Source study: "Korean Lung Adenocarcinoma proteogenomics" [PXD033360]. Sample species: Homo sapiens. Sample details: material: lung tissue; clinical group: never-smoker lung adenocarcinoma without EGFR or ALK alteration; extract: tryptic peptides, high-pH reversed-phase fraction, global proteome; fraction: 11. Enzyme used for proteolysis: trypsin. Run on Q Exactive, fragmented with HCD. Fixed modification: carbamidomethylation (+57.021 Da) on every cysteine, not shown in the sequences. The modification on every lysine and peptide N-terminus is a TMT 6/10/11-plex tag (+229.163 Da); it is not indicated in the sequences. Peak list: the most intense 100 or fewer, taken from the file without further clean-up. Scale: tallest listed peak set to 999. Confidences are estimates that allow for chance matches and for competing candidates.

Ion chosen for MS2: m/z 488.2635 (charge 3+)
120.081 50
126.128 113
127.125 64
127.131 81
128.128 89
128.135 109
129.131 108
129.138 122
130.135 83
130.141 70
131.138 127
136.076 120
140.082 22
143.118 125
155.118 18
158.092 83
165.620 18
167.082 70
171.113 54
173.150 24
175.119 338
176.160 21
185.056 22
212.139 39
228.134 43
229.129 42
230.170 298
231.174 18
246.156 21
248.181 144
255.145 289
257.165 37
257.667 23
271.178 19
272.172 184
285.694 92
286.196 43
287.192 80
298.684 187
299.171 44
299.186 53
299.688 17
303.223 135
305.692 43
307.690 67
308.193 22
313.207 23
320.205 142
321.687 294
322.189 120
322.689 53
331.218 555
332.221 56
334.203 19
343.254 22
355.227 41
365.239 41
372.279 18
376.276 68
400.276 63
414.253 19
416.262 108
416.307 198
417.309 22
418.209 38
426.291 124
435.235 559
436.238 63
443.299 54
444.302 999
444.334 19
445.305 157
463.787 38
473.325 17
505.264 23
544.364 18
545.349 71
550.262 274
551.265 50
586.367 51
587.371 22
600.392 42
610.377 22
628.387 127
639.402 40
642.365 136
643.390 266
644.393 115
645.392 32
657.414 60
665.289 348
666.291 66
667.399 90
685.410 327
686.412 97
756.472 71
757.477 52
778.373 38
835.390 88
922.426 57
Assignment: TLPSGLDDYPR, probability 99%
Chemical formula: C62[13C]4H104N15[15N]O21; Precursor mass error: +1.4 ppm; Share of listed intensity explained: 68%; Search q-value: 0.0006; Taxon: Homo sapiens; Order not fixed by the main ion series: none
Peak identities:
  175.119 y1 +R
  272.172 y2 +P
  435.235 y3 +Y
  550.262 y4 +D
  665.289 y5 +D
  778.373 y6 +L
  835.390 y7 +G
  922.426 y8 +S
  331.218 b1 +T
  444.302 b2 +L
  628.387 b4 +PS
  685.410 b5 +G
  158.092 y1-NH3
  255.145 y2-NH3
  426.291 b2-H2O
  610.377 b4-H2O
  667.399 b5-H2O
  303.223 a1
  416.307 a2
  600.392 a4
  657.414 a5
  143.118 internal GL-CO
  171.113 internal GL
  136.076 imm Y
  230.170 whole tag
  126.128 reporter ion
  127.125 reporter ion
  127.131 reporter ion
  128.128 reporter ion
  128.135 reporter ion
  129.131 reporter ion
  129.138 reporter ion
  130.135 reporter ion
  130.141 reporter ion
  131.138 reporter ion
  231.174 whole tag isotope
  332.221 b1 isotope
  417.309 a2 isotope
  436.238 y3 isotope
  445.305 b2 isotope
  551.265 y4 isotope
  666.291 y5 isotope
  686.412 b5 isotope